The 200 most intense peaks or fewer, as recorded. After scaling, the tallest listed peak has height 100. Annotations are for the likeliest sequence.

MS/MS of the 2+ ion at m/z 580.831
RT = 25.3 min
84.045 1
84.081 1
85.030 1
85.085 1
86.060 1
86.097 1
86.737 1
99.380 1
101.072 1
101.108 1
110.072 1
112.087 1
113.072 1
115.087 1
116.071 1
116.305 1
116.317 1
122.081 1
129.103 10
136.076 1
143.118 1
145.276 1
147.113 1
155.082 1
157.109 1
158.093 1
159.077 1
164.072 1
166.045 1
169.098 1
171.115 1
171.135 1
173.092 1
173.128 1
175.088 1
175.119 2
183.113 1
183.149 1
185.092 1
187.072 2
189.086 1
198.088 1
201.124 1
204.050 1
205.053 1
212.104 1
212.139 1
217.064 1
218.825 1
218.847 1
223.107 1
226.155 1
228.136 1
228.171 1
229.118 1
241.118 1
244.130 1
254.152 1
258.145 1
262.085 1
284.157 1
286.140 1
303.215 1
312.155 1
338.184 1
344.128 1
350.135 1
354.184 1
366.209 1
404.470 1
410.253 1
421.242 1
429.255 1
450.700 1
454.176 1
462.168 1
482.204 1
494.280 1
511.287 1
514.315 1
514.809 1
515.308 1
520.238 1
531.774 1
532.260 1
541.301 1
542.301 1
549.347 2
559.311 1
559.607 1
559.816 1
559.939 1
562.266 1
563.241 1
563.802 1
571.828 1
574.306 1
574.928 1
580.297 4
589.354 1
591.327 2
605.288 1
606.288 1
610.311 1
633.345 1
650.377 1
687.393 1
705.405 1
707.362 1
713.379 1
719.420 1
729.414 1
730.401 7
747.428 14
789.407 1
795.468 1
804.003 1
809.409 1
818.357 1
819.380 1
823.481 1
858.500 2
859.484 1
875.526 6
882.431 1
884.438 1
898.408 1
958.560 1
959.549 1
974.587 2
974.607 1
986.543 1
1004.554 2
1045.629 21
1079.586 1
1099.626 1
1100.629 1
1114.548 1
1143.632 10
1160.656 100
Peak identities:
175.12,y1 +R
338.18,y2 +Y
494.28,y3 +R
650.38,y5 +GV
747.43,y6 +P
875.53,y7 +K
974.59,y8 +V
1045.63,y9 +A
187.07,b2 +DA
286.14,b3 +V
511.29,b5 +KP
823.48,b8 +GVR
986.54,b9 +Y
157.11,y1-H2O
158.09,y1-NH3
633.35,y5-NH3
730.40,y6-NH3
858.50,y7-NH3
514.81,y9-NH3++
159.08,a2
258.15,a3
571.83,precursor-H2O++
1160.66,precursor
254.15,internal-PGV
410.25,internal-PGVR
84.08,Imm-K-NH3
101.11,Imm-K
112.09,Imm-R-NH3
136.08,Imm-Y
85.09,Imm-K-NH3 iso1
515.31,y9-NH3++ iso1
Suggested sequence: DAVKPGVRYR - almost certain
Elemental formula: C51H85N17O14
Monoisotopic mass: 1159.6462 Da
Share of listed intensity explained: 77%
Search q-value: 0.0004
Protein: Methionine aminopeptidase 1 (METAP1, P53582)
Residues: 261-270
Organism: Homo sapiens
Order not shown by the fragments: G6-V7

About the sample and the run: Sample organism: Homo sapiens. Protease digestion: not performed. The instrument used was orbitrap.